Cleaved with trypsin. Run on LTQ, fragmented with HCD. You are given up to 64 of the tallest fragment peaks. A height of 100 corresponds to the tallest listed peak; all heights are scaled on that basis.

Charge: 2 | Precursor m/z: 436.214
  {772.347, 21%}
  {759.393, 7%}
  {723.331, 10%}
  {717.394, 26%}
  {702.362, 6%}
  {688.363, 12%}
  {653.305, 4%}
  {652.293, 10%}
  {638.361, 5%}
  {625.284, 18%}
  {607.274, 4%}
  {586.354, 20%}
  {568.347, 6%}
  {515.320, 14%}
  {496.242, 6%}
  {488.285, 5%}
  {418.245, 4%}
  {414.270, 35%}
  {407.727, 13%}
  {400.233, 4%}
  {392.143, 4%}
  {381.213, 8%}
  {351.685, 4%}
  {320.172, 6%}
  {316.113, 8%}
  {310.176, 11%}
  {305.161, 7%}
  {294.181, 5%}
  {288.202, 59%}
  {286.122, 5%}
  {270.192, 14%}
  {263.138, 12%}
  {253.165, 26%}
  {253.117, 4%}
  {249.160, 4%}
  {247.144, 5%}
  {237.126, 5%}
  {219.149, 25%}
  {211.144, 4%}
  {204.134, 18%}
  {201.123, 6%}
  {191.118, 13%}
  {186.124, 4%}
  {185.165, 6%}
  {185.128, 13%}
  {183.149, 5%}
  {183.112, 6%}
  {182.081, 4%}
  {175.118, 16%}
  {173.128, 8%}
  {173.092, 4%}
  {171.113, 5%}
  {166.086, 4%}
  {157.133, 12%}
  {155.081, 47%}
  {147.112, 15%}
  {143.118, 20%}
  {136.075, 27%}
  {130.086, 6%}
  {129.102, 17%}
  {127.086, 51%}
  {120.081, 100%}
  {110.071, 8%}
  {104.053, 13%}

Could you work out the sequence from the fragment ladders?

From precursor m/z 436.214 and charge 2+, the neutral mass comes to 870.413 Da.

y series from the C-terminal end, starting value H2O + H+ (19.018):
y1 147.112: +128.094 = K
y2 310.176: +163.064 = Y
y3 381.213: +71.037 = A
y4 496.242: +115.029 = D
y5 625.284: +129.042 = E
y6 772.347: +147.063 = F
From the end of the y ladder to the whole peptide (MH+): 99.07 = V

The peptide in the match is VFEDAYK, at 870.412 Da by calculation.

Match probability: 99%
Peak annotations:
immonium F	120.081
immonium Y	136.075
a2	219.149
y6	772.347
y5	625.284
y1-H2O	129.102
y1	147.112
y2	310.176
internal-EDA	316.113
y3	381.213
y1-NH3	130.086
y4	496.242
b2	247.144
y5-H2O	607.274
internal-FED	392.143